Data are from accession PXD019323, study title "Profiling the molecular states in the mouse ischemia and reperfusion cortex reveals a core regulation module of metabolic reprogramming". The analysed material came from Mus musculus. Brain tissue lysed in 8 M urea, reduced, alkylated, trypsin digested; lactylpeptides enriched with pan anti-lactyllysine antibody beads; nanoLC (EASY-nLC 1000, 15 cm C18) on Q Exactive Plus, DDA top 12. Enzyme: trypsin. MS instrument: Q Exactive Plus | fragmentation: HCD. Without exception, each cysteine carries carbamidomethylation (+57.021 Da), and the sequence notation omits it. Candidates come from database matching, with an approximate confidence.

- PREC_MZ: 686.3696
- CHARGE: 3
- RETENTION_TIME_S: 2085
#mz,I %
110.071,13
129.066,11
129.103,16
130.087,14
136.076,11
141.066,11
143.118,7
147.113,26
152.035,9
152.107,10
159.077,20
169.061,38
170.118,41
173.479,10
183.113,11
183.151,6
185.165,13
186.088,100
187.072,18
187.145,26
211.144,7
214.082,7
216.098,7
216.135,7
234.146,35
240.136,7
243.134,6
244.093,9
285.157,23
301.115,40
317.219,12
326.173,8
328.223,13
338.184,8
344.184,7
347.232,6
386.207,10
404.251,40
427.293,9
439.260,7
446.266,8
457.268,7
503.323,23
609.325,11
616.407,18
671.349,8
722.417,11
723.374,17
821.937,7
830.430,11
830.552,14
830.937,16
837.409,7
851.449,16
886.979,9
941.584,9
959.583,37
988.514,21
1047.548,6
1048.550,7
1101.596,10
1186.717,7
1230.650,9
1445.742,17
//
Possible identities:
- GQVLK[+86.0368]SQELHELYEGLK (probable, 90%)
Mass error: +1.4 ppm; Explained intensity: 43%; Bonds covered: 13 of 16; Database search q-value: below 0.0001; Protein match: Pyridoxal kinase (Pdxk, Q8K183); Protein positions: 54-70; Measured neutral mass: 2056.087 Da; Stretches of unproven order: G1-Q2, S6-Q7, G15-L16
Peak annotations: 110.071: Imm-H, 129.103: y1-H2O, 130.087: y1-NH3, 136.076: Imm-Y, 147.113: y1, 169.061: b2-NH3, 186.088: b2, 285.157: b3, 317.219: y3, 427.293: internal-VLK[+86.0368], 446.266: y4, 609.325: y5, 671.349: y11-NH3^2, 722.417: y6, 723.374: y12^2, 830.430: y13^2, 830.937: y13^2 isotope, 851.449: y7, 886.979: y14^2, 988.514: y8, 1101.596: y9, 1230.650: y10, 1445.742: y12